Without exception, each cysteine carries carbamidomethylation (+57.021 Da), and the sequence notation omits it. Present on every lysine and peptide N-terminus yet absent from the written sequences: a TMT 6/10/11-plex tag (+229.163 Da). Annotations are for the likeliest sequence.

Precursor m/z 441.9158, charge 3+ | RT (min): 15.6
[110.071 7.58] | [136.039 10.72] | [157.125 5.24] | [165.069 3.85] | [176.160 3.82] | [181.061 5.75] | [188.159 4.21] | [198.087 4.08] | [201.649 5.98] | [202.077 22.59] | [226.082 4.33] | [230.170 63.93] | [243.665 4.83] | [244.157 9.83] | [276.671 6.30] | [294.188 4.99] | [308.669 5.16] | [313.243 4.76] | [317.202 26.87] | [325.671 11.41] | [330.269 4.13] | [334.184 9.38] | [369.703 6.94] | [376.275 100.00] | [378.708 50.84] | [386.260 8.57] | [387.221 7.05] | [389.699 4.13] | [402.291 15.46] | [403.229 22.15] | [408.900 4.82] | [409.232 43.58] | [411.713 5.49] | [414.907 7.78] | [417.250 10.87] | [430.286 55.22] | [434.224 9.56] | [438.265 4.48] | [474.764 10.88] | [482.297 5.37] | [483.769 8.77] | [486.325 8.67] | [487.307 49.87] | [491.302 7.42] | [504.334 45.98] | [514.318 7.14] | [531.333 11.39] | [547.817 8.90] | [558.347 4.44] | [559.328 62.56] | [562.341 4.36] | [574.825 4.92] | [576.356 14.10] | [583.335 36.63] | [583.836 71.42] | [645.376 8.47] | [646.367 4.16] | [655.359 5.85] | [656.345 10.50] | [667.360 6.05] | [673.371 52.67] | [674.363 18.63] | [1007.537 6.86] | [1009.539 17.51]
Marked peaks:
376.275 → y1 +K
504.334 → y2 +Q
1007.537 → y6
317.202 → b1 +S
430.286 → b2 +I
559.328 → b3 +E
673.371 → b4 +N
486.325 → y2-H2O
487.307 → y2-NH3
244.157 → y2-NH3++
655.359 → b4-H2O
656.345 → b4-NH3
402.291 → a2
531.333 → a3
645.376 → a4
230.170 → tag ion
Sequence: SIENM(ox)QK
P(correct): 99%
PTMs: oxidation on M5
Elemental formula: C50[13C]8H100N12[15N]2O18S
Calculated monoisotopic mass: 1322.7270 Da
Precursor mass error: -1.1 ppm
Matched intensity: 49%
Bond coverage: 6 of 6
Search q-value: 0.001

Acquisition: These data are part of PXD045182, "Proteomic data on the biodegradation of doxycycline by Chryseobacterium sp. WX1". Material from Chryseobacterium sp. P567 was analysed. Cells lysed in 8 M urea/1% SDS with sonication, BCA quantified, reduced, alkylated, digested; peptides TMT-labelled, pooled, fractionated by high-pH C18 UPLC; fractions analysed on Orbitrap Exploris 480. Recorded for this sample: strain: WX1; material: cells; time: 24 h; medium: doxycycline degradation medium. The enzyme used for digestion was trypsin. For these measurements the instrument was Orbitrap Exploris 480 and fragmentation was done by HCD.